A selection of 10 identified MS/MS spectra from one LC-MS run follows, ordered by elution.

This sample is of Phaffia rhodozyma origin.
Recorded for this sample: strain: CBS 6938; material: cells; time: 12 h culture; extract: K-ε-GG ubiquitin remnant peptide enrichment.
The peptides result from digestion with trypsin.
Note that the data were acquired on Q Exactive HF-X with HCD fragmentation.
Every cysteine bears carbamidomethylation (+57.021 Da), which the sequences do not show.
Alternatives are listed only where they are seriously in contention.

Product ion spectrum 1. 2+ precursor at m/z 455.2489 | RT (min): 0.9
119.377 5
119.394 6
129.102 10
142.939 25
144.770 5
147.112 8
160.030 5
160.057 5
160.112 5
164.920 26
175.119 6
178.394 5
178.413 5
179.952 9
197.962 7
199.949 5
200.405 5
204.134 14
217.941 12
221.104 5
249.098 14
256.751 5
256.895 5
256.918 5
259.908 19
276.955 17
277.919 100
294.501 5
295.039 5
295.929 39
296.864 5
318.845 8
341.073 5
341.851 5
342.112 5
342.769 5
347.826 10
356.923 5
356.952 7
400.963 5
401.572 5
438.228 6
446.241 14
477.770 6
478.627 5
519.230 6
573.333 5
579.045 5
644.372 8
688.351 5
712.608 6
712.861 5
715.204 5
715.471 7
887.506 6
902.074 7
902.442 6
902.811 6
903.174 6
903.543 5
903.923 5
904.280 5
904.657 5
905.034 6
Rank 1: QHAQAAVGK
Match confidence: strong, 90%
Modified residues: none | Precursor mass error: +0.5 ppm | Explained intensity: 14% | Bonds covered: 4 of 8
Annotation: 129.102 -> y1-H2O | 147.112 -> y1 | 204.134 -> y2 | 249.098 -> b2-NH3 | 446.241 -> parent-H2O^2 | 519.230 -> b5-NH3 | 573.333 -> y6 | 644.372 -> y7 | 688.351 -> b7-H2O

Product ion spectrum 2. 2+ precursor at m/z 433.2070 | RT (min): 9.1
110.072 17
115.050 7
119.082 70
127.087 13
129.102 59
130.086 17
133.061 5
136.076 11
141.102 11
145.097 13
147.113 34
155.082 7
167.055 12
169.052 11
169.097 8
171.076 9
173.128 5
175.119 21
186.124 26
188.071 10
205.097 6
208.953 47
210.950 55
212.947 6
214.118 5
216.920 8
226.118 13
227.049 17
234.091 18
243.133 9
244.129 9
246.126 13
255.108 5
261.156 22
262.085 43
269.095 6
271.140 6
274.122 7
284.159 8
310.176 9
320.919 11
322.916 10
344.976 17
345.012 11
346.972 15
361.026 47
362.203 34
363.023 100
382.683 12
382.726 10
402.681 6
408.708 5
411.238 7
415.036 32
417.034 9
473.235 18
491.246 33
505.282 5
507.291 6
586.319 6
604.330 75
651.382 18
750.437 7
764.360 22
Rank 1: TCLETNK
Match confidence: very strong, 99%
Modified residues: only the fixed ones | Precursor mass error: -1.9 ppm | Explained intensity: 35% | Bonds covered: 6 of 6
Annotation: 129.102 -> y1-H2O | 130.086 -> y1-NH3 | 147.113 -> y1 | 234.091 -> a2 | 244.129 -> y2-NH3 | 246.126 -> y4^2 | 261.156 -> y2 | 262.085 -> b2 | 362.203 -> y3 | 382.683 -> y6^2 | 473.235 -> y4-H2O | 491.246 -> y4 | 586.319 -> y5-H2O | 604.330 -> y5 | 764.360 -> y6

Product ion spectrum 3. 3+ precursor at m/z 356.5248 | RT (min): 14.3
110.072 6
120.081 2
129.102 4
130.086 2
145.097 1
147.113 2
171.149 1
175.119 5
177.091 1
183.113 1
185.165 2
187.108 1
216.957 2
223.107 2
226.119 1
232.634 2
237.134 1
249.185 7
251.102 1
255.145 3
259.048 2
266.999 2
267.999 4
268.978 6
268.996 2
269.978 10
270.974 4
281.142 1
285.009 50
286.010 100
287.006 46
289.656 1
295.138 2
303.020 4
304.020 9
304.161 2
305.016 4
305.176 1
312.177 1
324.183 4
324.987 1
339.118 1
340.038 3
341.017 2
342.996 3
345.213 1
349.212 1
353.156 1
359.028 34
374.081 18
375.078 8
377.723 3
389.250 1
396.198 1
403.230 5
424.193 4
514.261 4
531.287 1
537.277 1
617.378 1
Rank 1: SAHGAIQVER
Match confidence: strong, 90%
Modified residues: none | Precursor mass error: +0.6 ppm | Explained intensity: 8% | Bonds covered: 6 of 9
Annotation: 110.072 -> imm. H | 175.119 -> y1 | 304.161 -> y2 | 353.156 -> b4 | 396.198 -> a5 | 403.230 -> y3 | 424.193 -> b5 | 514.261 -> y4-NH3 | 531.287 -> y4 | 537.277 -> b6

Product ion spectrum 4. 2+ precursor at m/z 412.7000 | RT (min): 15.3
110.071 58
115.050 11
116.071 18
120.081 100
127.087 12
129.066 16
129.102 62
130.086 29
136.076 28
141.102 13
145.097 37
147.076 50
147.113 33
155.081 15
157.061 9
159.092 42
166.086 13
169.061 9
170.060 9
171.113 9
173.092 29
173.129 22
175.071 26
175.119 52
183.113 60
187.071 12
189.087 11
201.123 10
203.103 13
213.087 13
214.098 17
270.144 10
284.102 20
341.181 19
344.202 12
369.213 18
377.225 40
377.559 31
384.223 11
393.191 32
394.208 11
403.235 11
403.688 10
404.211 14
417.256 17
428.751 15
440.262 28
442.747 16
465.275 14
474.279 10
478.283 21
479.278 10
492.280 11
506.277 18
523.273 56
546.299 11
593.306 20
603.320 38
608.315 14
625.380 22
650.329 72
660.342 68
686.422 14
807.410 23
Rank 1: SSGSIMSR
Match confidence: very strong, 99%
Modified residues: none | Precursor mass error: -0.4 ppm | Explained intensity: 18% | Bonds covered: 5 of 7
Annotation: 147.076 -> a2 | 157.061 -> b2-H2O | 175.071 -> b2 | 175.119 -> y1 | 393.191 -> y3 | 506.277 -> y4 | 593.306 -> y5 | 650.329 -> y6

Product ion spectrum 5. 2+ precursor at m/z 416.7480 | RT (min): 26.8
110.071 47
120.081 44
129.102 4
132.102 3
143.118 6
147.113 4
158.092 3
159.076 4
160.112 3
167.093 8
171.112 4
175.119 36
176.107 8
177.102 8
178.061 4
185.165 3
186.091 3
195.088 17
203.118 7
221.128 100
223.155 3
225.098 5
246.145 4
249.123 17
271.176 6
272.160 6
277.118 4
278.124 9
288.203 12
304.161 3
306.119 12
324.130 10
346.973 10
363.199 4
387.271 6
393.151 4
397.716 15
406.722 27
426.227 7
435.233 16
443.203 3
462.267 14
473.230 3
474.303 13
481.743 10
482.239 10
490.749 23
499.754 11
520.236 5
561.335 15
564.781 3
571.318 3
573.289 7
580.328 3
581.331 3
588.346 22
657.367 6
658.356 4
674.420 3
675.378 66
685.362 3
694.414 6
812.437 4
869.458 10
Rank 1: TGLVVTSR
Match confidence: strong, 90%
Modified residues: none | Precursor mass error: +0.0 ppm | Explained intensity: 11% | Bonds covered: 5 of 7
Annotation: 158.092 -> y1-NH3 | 159.076 -> b2 | 175.119 -> y1 | 272.160 -> b3 | 363.199 -> y3 | 462.267 -> y4 | 561.335 -> y5 | 674.420 -> y6
Looks chimeric with: TFEGHSNSVLR, charge 3, m/z 416.21; its peaks: 249.123 -> b2 | 288.203 -> y2 | 387.271 -> y3 | 474.303 -> y4 | 588.346 -> y5 | 675.378 -> y6 | 812.437 -> y7 | 869.458 -> y8

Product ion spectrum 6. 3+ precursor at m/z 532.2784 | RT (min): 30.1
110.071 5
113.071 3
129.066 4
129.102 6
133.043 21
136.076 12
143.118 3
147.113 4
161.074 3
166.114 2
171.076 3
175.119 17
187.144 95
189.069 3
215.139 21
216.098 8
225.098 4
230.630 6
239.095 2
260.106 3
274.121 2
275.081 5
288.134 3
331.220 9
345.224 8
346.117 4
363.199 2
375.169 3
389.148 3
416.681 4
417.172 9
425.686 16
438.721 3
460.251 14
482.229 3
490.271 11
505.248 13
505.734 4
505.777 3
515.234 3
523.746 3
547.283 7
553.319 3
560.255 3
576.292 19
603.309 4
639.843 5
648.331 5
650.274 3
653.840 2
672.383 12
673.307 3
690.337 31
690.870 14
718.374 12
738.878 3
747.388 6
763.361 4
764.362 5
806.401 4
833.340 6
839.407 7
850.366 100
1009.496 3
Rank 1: TNTLRPTYTSPSTR
Match confidence: very strong, 99%
Modified residues: none | Precursor mass error: +1.4 ppm | Explained intensity: 16% | Bonds covered: 9 of 13
Annotation: 136.076 -> imm. Y | 175.119 -> y1 | 216.098 -> b2 | 230.630 -> y4^2 | 363.199 -> y3 | 460.251 -> y4 | 505.248 -> y9^2 | 547.283 -> y5 | 639.843 -> y11^2 | 648.331 -> y6 | 738.878 -> y13-NH3^2 | 747.388 -> y13^2 | 1009.496 -> y9
Looks chimeric with: TLCNACGLR, charge 2, m/z 532.75; its peaks: 215.139 -> b2 | 345.224 -> y3 | 375.169 -> b3 | 576.292 -> y5 | 690.337 -> y6 | 850.366 -> y7

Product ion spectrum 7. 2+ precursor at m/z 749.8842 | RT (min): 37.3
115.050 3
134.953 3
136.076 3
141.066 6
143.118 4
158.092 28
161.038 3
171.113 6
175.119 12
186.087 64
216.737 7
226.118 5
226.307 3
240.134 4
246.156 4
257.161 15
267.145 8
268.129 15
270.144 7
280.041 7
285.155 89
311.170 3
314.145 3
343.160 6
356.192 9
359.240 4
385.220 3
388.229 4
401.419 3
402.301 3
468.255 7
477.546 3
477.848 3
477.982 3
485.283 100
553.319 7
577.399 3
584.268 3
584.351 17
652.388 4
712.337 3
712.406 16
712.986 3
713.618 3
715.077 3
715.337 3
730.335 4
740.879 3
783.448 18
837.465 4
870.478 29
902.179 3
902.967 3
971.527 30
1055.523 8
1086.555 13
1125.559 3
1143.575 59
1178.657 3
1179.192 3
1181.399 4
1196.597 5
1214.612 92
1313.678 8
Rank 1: NAVAGDTSAQVPGGVR
Match confidence: very strong, 99%
Modified residues: none | Precursor mass error: +0.2 ppm | Explained intensity: 83% | Bonds covered: 12 of 15
Annotation: 115.050 -> int GG | 143.118 -> int AV-CO | 158.092 -> a2 | 171.113 -> int AV | 175.119 -> y1 | 186.087 -> b2 | 257.161 -> a3 | 267.145 -> b3-H2O | 268.129 -> b3-NH3 | 285.155 -> b3 | 311.170 -> int VPGG | 343.160 -> int VAGD | 356.192 -> b4 | 388.229 -> y4 | 468.255 -> y5-NH3 | 485.283 -> y5 | 584.351 -> y6 | 712.406 -> y7 | 740.879 -> parent-H2O^2 | 783.448 -> y8 | 870.478 -> y9 | 971.527 -> y10 | 1086.555 -> y11 | 1125.559 -> y12-H2O | 1143.575 -> y12 | 1196.597 -> y13-H2O | 1214.612 -> y13 | 1313.678 -> y14

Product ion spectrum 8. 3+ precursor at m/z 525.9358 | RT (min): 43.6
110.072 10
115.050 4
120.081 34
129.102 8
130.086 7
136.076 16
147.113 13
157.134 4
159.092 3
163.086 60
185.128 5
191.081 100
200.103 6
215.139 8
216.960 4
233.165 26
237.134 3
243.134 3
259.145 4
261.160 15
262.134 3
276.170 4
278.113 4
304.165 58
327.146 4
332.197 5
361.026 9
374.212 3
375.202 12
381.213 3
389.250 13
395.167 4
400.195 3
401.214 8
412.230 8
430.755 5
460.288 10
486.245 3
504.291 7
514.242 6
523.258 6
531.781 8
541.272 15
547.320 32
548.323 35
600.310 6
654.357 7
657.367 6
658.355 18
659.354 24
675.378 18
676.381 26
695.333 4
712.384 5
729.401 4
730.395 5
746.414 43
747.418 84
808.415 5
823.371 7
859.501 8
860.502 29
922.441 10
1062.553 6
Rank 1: GGYVHPPDVIEAGHK
Match confidence: strong, 90%
Modified residues: none | Precursor mass error: +0.9 ppm | Explained intensity: 16% | Bonds covered: 9 of 14
Annotation: 110.072 -> imm. H | 115.050 -> b2 | 129.102 -> y1-H2O | 130.086 -> y1-NH3 | 136.076 -> imm. Y | 147.113 -> y1 | 262.134 -> y5-H2O^2 | 278.113 -> b3 | 412.230 -> y4 | 486.245 -> a5 | 514.242 -> b5 | 523.258 -> y5-H2O | 531.781 -> y10^2 | 541.272 -> y5 | 600.310 -> y11^2 | 654.357 -> y6 | 823.371 -> b8 | 922.441 -> b9 | 1062.553 -> y10

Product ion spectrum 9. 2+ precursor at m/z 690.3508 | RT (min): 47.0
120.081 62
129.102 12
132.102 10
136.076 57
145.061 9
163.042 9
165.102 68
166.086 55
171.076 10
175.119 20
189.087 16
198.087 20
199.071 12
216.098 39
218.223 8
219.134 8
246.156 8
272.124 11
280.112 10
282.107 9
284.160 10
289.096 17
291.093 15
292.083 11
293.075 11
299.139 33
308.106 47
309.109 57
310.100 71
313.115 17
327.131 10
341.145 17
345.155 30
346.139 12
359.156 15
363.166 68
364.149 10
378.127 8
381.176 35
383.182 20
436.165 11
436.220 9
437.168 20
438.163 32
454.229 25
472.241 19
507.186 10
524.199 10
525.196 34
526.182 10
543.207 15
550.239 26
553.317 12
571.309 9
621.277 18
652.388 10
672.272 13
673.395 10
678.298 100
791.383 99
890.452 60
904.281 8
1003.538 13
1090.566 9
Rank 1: STTSLVIGAGGTCR
Match confidence: very strong, 99%
Modified residues: only the fixed ones | Precursor mass error: -0.3 ppm | Explained intensity: 31% | Bonds covered: 9 of 13
Annotation: 171.076 -> b2-H2O | 175.119 -> y1 | 189.087 -> b2 | 198.087 -> int GGT-H2O | 216.098 -> int GGT | 272.124 -> b3-H2O | 359.156 -> b4-H2O | 472.241 -> b5-H2O | 550.239 -> y5 | 571.309 -> b6-H2O | 621.277 -> y6 | 678.298 -> y7 | 791.383 -> y8 | 890.452 -> y9 | 1003.538 -> y10 | 1090.566 -> y11

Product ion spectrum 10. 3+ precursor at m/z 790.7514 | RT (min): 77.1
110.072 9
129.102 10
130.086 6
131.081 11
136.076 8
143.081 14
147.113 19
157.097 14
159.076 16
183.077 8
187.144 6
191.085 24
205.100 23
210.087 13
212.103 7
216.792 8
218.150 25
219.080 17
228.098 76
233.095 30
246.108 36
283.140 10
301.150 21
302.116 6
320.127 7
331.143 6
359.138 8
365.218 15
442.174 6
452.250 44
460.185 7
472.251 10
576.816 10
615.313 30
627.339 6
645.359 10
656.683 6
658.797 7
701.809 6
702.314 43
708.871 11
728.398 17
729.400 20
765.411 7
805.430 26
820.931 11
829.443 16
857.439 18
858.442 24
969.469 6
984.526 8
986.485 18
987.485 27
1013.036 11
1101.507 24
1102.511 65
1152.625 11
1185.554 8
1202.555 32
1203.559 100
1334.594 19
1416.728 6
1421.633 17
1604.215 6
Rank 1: TMLGPNVQIYTPIHPVHPEAR
Match confidence: very strong, 99%
Modified residues: none | Precursor mass error: +0.4 ppm | Explained intensity: 18% | Bonds covered: 10 of 20
Annotation: 110.072 -> imm. H | 136.076 -> imm. Y | 205.100 -> a2 | 233.095 -> b2 | 472.251 -> y4 | 576.816 -> y10^2 | 627.339 -> y11^2 | 708.871 -> y12^2 | 765.411 -> y13^2 | 805.430 -> y7 | 820.931 -> y14-NH3^2 | 829.443 -> y14^2 | 984.526 -> y17^2 | 1013.036 -> y18^2 | 1152.625 -> y10 | 1416.728 -> y12
Looks chimeric with: ASSMTDEELYSFAK, charge 2, m/z 789.85; its peaks: 147.113 -> y1 | 159.076 -> b2 | 218.150 -> y2 | 246.108 -> b3 | 365.218 -> y3 | 452.250 -> y4 | 615.313 -> y5 | 728.398 -> y6 | 857.439 -> y7 | 986.485 -> y8 | 1101.507 -> y9 | 1202.555 -> y10